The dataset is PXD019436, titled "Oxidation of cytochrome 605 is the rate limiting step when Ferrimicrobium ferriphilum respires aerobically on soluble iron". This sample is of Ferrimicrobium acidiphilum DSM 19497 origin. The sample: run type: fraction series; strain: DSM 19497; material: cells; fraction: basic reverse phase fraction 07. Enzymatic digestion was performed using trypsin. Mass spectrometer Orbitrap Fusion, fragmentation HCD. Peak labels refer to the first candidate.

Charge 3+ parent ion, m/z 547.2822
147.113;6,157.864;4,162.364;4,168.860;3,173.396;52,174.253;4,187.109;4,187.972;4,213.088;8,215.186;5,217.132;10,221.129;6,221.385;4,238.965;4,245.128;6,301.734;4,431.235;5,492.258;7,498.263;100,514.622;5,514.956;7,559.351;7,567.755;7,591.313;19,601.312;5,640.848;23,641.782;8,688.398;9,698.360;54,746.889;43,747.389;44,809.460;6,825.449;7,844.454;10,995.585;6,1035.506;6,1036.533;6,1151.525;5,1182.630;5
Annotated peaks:
* 147.113 = y1
* 217.132 = a2
* 245.128 = b2
* 498.263 = y14(3+)
* 559.351 = y5
* 591.313 = y11(2+)
* 640.848 = y12(2+)
* 688.398 = y6
* 698.360 = y13(2+)
* 746.889 = y14(2+)
* 747.389 = y14(2+)+i
* 825.449 = y7
Sequences that fit:
- FPDVGEGLHEAQ(deam)IVK, probability 0.90
Modifications: deamidation on Q12; Elemental formula: C74H114N18O24; Error: -0.3 ppm; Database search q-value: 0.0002; Protein match: Dihydrolipoamide acetyltransferase component of pyruvate dehydrogenase complex (pdhC2, A0A0D8FX82); Residues: 5-19; Protein's organism: Ferrimicrobium acidiphilum; Stretches of unproven order: G5-L8, A11-V14